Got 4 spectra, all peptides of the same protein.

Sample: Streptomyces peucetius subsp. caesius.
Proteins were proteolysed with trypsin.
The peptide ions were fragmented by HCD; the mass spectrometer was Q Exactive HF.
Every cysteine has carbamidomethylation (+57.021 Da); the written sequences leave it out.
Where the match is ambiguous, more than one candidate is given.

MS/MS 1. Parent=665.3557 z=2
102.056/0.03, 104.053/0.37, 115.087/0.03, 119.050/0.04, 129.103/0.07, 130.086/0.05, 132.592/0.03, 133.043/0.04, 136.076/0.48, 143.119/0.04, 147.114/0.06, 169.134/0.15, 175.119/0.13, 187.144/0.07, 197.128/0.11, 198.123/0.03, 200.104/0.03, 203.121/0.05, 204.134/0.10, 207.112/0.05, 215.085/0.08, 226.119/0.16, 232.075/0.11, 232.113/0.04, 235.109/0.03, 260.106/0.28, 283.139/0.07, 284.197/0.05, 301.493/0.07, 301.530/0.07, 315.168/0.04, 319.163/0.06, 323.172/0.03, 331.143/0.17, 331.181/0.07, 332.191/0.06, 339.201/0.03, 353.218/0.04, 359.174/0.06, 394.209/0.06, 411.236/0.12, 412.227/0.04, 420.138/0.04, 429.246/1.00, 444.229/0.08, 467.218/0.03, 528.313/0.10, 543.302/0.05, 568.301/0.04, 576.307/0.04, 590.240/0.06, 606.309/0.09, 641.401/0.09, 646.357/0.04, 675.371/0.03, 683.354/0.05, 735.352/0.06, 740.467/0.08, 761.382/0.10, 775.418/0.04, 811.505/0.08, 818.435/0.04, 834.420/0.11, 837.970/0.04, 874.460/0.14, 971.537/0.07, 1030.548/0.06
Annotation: 147.11 y1 +K | 204.13 y2 +G | 332.19 y3 +Q | 429.25 y4 +P | 528.31 y5 +V | 641.40 y6 +L | 740.47 y7 +V | 811.51 y8 +A | 971.54 y9 +C | 260.11 b3 +AGM | 359.17 b4 +V | 590.24 b6 +CA | 129.10 y1-H2O | 130.09 y1-NH3 | 315.17 y3-NH3 | 411.24 y4-H2O | 412.23 y4-NH3 | 232.11 a3 | 331.18 a4 | 169.13 int. VP-CO | 197.13 int. VP | 198.12 int. PQ-CO | 226.12 int. PQ | 232.08 int. CA | 283.14 int. PQG | 284.20 int. AVL | 331.14 int. VCA | 444.23 int. CAVL | 104.05 immonium M | 133.04 immonium C(cam)
Top hit: AGMVCAVLVPQGK (high, 99%)

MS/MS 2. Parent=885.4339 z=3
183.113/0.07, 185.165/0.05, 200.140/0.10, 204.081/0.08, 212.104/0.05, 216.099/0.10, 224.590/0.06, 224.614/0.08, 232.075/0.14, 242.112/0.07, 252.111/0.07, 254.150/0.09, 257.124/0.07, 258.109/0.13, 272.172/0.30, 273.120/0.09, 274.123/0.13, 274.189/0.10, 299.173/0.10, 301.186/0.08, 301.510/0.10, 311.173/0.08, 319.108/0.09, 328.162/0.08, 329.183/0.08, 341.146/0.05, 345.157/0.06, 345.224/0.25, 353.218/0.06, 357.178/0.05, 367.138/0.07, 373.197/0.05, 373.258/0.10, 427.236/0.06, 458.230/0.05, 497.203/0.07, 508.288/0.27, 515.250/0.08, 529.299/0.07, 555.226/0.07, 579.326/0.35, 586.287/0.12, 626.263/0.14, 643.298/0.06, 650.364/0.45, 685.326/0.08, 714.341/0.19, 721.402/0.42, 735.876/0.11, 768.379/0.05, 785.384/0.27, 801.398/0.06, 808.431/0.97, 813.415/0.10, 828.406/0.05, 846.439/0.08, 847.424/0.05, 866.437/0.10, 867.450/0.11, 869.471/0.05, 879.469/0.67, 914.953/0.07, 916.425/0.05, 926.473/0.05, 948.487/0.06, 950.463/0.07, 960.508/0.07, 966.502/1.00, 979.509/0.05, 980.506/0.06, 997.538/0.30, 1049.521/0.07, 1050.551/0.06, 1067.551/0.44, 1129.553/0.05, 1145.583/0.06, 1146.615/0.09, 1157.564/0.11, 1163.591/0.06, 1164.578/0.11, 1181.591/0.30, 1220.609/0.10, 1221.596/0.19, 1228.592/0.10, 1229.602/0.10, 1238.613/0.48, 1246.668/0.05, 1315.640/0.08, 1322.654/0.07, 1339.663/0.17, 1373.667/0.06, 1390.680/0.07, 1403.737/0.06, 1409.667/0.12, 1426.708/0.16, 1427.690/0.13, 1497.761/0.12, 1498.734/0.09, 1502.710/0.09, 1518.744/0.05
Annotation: 274.19 y2 +VR | 345.22 y3 +A | 508.29 y4 +Y | 579.33 y5 +A | 650.36 y6 +A | 721.40 y7 +A | 808.43 y8 +S | 879.47 y9 +A | 966.50 y10 +S | 1067.55 y11 +T | 1181.59 y12 +N | 1238.61 y13 +G | 1339.66 y14 +T | 1426.71 y15 +S | 200.14 b2 +AK | 329.18 b3 +E | 458.23 b4 +E | 515.25 b5 +G | 586.29 b6 +A | 714.34 b7 +Q | 785.38 b8 +A | 997.54 b10 +VI | 1157.56 b11 +C | 1228.59 b12 +A | 1315.64 b13 +S | 948.49 y10-H2O | 1163.59 y12-H2O | 1164.58 y12-NH3 | 1220.61 y13-H2O | 1221.60 y13-NH3 | 1322.65 y14-NH3 | 1409.67 y15-NH3 | 183.11 b2-NH3 | 311.17 b3-H2O | 866.44 b9-H2O | 980.51 b10-NH3 | 301.19 a3 | 204.08 int. CA-CO | 216.10 int. NT | 232.08 int. CA | 257.12 int. GAQ | 258.11 int. EGA | 273.12 int. TGN | 274.12 int. IC | 299.17 int. QAV | 319.11 int. CAS | 328.16 int. GAQA | 345.16 int. ICA | 1229.60 b12 isotope
Top hit: AKEEGAQAVICASTGNTSASAAAYAVR (high, 99%)

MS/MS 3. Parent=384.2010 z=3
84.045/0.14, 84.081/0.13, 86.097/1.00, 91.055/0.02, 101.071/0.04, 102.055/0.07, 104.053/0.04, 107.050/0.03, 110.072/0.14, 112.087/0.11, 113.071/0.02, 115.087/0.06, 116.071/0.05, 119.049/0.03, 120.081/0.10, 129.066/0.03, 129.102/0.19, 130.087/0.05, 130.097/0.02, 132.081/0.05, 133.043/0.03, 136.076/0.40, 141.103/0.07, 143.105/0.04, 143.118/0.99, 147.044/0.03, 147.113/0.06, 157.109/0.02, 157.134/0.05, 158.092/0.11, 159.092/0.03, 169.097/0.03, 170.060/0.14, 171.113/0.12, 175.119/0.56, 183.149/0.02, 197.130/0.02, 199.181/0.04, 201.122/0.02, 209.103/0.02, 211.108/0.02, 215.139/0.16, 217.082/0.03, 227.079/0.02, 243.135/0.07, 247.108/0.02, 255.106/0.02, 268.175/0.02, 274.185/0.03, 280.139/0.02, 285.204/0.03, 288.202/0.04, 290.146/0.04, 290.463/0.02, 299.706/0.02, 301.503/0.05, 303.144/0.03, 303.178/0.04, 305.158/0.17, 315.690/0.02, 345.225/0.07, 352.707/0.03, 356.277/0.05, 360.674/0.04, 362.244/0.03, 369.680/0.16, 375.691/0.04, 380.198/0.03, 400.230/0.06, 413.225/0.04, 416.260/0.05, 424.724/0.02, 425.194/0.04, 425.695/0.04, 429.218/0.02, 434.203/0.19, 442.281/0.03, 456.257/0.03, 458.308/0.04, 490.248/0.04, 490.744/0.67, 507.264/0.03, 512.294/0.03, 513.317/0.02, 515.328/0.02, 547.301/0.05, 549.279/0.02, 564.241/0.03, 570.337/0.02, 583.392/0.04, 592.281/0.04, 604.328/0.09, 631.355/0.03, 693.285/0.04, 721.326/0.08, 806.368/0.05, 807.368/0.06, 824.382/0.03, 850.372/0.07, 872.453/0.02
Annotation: 175.12 y1 +R | 290.15 y2 +D | 305.16 y4++ +YR | 369.68 y5++ +E | 434.20 y6++ +E | 490.74 y7++ +I | 171.11 b2 +GI | 157.11 y1-H2O | 158.09 y1-NH3 | 429.22 y3-NH3 | 592.28 y4-NH3 | 721.33 y5-NH3 | 360.67 y5-H2O++ | 850.37 y6-NH3 | 425.19 y6-H2O++ | 143.12 a2 | 215.14 int. IE-CO | 243.14 int. IE | 564.24 int. EYRD | 84.05 immonium E-H2O | 86.10 immonium L/I | 102.06 immonium E | 112.09 immonium R-NH3 | 136.08 immonium Y | 425.70 y6-H2O++ isotope
Top hit: GIIEEYRDR (high, 99%)
Likely co-fragmented peptide: AAHGVAEVLQR, charge 3, m/z 384.22; its peaks: 280.14 b3 | 303.18 y2 | 416.26 y3 | 507.26 b6 | 515.33 y4

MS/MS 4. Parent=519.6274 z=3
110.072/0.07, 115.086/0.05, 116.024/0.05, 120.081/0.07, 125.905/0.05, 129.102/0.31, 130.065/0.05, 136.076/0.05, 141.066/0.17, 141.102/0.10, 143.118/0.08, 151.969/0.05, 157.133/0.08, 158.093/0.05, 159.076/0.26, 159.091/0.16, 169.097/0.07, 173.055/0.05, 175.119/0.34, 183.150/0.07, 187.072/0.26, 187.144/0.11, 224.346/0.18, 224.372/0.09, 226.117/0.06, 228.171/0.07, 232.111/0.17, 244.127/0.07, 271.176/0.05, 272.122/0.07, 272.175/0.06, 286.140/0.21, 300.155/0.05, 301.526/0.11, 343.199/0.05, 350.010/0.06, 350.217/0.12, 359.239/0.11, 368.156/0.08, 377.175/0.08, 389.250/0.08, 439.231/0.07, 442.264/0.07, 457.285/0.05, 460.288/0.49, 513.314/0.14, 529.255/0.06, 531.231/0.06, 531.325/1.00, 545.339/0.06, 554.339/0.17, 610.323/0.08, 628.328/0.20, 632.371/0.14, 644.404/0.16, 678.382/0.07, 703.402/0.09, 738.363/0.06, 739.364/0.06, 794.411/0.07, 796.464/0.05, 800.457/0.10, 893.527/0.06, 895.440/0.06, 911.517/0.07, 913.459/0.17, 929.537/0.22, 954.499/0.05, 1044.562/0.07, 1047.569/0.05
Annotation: 175.12 y1 +R | 359.24 y3 +AI | 460.29 y4 +T | 531.33 y5 +A | 644.40 y6 +I | 929.54 y9 +PST | 1044.56 y10 +D | 187.07 b2 +GE | 286.14 b3 +V | 628.33 b6 +VKD | 913.46 b9 +PST | 158.09 y1-NH3 | 271.18 y2-NH3 | 513.31 y5-H2O | 911.52 y9-H2O | 610.32 b6-H2O | 794.41 b8-H2O | 895.44 b9-H2O | 159.08 a2 | 228.17 int. VK | 244.13 int. KD | 343.20 int. VKD | 442.26 int. VVKD
Top hit: GEVVKDPSTIATAIR (high, 99%)

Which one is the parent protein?
Threonine synthase (thrC, A0ABY6IEM2).

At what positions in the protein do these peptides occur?
GIIEEYRDR (11-19), AKEEGAQAVICASTGNTSASAAAYAVR (77-103), AGMVCAVLVPQGK (104-116), GEVVKDPSTIATAIR (233-247).

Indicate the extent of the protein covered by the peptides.
Coverage: 64 of 356 residues, 18%.